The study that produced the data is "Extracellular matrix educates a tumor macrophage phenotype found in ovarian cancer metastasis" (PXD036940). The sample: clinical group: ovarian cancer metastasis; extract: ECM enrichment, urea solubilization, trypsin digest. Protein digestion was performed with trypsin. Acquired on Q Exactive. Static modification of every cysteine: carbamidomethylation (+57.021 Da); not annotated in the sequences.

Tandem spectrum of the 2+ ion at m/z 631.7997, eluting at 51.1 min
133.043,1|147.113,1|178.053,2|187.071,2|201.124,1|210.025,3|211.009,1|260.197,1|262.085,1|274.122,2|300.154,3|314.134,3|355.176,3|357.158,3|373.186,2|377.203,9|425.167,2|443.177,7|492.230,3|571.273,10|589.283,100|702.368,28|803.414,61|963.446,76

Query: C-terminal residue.
Lysine, K.

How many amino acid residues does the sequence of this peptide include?
Length: 11 residues.

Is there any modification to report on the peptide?
Negative.

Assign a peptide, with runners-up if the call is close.
ADICTLPDTEK
Probability correct: 0.99

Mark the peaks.
* 133.043 = imm(C(cam))
* 147.113 = y1
* 187.071 = b2
* 262.085 = internal CT
* 274.122 = internal IC
* 300.154 = b3
* 314.134 = internal PDT
* 377.203 = y3
* 443.177 = internal PDTE
* 492.230 = y4
* 571.273 = y5-H2O
* 589.283 = y5
* 702.368 = y6
* 803.414 = y7
* 963.446 = y8

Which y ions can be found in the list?
y1, y3, y4, y5, y6, y7 and y8.

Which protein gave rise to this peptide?
Albumin (ALB, P02769, Bos taurus), residues 534 to 544.